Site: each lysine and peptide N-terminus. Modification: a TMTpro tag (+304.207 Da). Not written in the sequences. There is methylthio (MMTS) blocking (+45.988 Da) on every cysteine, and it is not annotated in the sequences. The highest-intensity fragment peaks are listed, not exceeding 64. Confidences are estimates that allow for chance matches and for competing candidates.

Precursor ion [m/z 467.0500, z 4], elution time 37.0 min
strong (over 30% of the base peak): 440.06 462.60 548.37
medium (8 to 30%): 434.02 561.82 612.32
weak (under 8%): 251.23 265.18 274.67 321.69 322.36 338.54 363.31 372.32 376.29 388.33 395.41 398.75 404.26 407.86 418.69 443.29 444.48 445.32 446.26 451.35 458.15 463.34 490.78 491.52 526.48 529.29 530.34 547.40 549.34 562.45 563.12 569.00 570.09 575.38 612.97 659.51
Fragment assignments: [(372.32, "b4++"), (407.86, "b5++"), (440.06, "b7+++"), (443.29, "b6++"), (462.60, "precursor-H2O++++"), (526.48, "y4++"), (529.29, "b2+"), (548.37, "y2+"), (549.34, "y2+ 13C"), (561.82, "y5++"), (612.32, "y6++"), (659.51, "b7++")]
ID: SHLTAAKPK, probability 0.99
Chemical formula: C66[13C]21H148N16[15N]6O21; Calculated mass: 1864.1716 Da; Mass error: -0.4 ppm; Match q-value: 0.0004; Protein match: Protein TANC1 (TANC1, Q9C0D5); Taxon: Homo sapiens; Measured neutral mass: 1864.171 Da; Order not shown by the fragments: S1-H2, P8-K9

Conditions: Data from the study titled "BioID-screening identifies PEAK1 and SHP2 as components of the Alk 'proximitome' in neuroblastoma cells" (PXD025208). The sample originates from Homo sapiens. Conditions of this sample: strain: neuroblastoma cell line expressing inducible ALK-BirA*; material: cells; extract: streptavidin pull-down of biotinylated proteins. Protein cleavage by trypsin. Fragmentation: CID; instrument: Orbitrap Fusion Lumos. Fragments were measured at unit resolution, so match them within 0.5 m/z.